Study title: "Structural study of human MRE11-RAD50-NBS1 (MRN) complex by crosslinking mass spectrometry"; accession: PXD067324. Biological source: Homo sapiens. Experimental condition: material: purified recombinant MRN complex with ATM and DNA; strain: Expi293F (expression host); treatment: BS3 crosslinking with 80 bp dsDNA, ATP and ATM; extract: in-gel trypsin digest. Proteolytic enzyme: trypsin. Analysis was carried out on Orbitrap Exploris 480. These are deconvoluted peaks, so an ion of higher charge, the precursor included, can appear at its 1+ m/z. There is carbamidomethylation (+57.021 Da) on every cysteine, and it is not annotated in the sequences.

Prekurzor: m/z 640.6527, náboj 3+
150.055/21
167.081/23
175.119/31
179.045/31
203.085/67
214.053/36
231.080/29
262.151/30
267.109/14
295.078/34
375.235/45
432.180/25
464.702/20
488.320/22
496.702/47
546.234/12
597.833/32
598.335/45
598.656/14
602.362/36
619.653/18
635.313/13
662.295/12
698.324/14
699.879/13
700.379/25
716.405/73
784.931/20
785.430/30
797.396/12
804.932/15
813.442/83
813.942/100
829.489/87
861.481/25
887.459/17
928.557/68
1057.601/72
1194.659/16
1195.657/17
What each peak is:
- y1, 175.119
- y2, 262.151
- y3, 375.235
- y4, 488.320
- y5, 602.362
- y6, 716.405
- y7, 829.489
- y8, 928.557
- y9, 1057.601
- y10, 1194.659
- y10++, 597.833
- y12++, 699.879
- y14++, 784.931
- y15++, 813.442
- b2, 295.078
- b8++, 432.180
- b9++, 496.702
- b10++, 546.234
- y15-NH3++, 804.932
- b2-CH4SO, 231.080
- b7-CH4SO, 662.295
- int HE, 267.109
- y10++ iso1, 598.335
- y14++ iso1, 785.430
- y15++ iso1, 813.942
- y10 iso1, 1195.657
Peptide: M[Oxidation]M[Oxidation]GGLGFHEVLNNLISR
Estimated confidence: 99%
Chemical formula: C82H134N24O25S2
Calculated mass: 1918.9393 Da
Error: -1.6 ppm
Bond coverage: 13 of 16
Source protein: Serine-protein kinase ATM (ATM, Q13315)
Location: 2531-2547
Neutral mass: 1918.936 Da
Order not fixed by the main ion series: G4-L5, G6-F7